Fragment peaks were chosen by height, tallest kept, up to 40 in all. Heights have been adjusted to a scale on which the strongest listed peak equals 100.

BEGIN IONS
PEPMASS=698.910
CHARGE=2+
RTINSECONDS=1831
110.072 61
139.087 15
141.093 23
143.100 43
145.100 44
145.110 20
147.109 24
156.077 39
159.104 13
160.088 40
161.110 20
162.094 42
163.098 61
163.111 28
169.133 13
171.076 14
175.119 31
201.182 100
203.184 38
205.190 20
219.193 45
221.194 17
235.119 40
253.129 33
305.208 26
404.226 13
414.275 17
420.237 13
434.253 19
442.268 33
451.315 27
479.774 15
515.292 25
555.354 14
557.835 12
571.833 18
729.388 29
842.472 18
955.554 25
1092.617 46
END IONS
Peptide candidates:
1. [+304.2054]-HLLPVETQR (0.99)
PTMs: an iTRAQ 8-plex tag on the N-terminus
Molecular formula: C55[13C]7H105N18[15N]O17
Calculated monoisotopic mass: 1395.8141 Da
Intensity explained: 21%
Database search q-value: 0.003
Protein: Cytoplasmic dynein 1 heavy chain 1 (DYNC1H1, Q14204)
Position in protein: 1559-1567
Measured neutral mass: 1395.805 Da
Order taken from the database: P4-E6, T7-Q8
Fragment matches: [(110.072, "Imm-H"), (175.119, "y1"), (404.226, "y3"), (414.275, "a1"), (442.268, "b1"), (555.354, "b2"), (729.388, "y6"), (842.472, "y7"), (955.554, "y8")]

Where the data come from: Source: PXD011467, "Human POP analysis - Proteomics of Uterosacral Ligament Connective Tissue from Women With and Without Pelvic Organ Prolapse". Taxon: Homo sapiens. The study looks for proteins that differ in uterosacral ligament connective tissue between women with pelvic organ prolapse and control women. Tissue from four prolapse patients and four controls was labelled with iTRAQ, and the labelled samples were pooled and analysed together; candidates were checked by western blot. The sample: material: uterosacral ligament connective tissue. Digestion enzyme: trypsin. MS used: Q Exactive.